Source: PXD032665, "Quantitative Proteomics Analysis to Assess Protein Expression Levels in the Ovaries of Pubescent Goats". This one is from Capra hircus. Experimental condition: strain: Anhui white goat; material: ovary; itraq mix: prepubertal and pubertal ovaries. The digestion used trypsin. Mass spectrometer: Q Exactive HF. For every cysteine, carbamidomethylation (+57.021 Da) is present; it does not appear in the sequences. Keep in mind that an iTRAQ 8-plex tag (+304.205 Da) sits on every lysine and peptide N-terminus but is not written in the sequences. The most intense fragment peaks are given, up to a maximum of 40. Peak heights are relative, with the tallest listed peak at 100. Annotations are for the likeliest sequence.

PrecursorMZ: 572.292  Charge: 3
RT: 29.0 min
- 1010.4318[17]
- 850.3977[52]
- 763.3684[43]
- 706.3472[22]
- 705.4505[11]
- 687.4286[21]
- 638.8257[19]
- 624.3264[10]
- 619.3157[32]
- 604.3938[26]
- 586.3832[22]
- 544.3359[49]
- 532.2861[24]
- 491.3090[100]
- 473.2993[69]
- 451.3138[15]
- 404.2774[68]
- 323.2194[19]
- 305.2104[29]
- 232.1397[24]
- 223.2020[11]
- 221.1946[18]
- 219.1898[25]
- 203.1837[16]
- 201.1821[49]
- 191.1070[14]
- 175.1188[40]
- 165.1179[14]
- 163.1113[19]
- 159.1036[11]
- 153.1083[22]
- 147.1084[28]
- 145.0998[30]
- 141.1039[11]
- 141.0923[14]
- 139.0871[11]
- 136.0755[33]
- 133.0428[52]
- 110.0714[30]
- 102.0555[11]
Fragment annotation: 175.12 y_1; 232.14 y_2; 532.29 y_5; 619.32 y_6; 706.35 y_7; 763.37 y_8; 850.40 y_9; 1010.43 y_10; 404.28 b_1; 491.31 b_2; 604.39 b_3; 705.45 b_4; 473.30 b_2-H2O; 586.38 b_3-H2O; 687.43 b_4-H2O; 133.04 C(cam) immonium; 305.21 whole tag
Top hit: VSITCSGSSSNVGR, 0.75